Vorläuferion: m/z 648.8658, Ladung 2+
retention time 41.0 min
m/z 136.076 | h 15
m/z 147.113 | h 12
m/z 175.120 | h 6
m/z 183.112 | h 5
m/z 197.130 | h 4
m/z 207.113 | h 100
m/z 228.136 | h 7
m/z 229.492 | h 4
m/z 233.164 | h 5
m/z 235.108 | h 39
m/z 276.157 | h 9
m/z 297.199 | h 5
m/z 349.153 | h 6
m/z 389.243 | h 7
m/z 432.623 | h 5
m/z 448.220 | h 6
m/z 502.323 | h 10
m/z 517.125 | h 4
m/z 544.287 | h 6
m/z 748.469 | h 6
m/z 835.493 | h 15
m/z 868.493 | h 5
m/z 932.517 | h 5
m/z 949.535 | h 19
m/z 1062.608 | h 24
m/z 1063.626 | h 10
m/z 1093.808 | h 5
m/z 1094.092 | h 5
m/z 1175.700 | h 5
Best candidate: SFLNSFVLLEK (confidence 0.99)
PTMs: none
Formula: C62H97N13O17
Theoretical neutral mass: 1295.7125 Da
Mass error: +3.5 ppm
Matched intensity: 74%
Bond coverage: 8 of 10
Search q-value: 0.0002
Measured neutral mass: 1295.717 Da
Matched peaks:
m/z 147.113: y1 +K
m/z 276.157: y2 +E
m/z 389.243: y3 +L
m/z 502.323: y4 +L
m/z 748.469: y6 +FV
m/z 835.493: y7 +S
m/z 949.535: y8 +N
m/z 1062.608: y9 +L
m/z 235.108: b2 +SF
m/z 932.517: y8-17
m/z 207.113: a2
m/z 228.136: int. LN
m/z 349.153: int. NSF
m/z 448.220: int. NSFV

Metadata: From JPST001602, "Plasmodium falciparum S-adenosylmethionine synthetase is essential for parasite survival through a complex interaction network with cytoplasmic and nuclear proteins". Sample conditions: organism: Plasmodium falciparum; strain: NF54; extract: streptavidin pull-down of biotinylated proteins; method: nanoLC-MS/MS Orbitrap Exploris 480 DDA positive mode. The digest was prepared with trypsin. How were the ions fragmented? By HCD.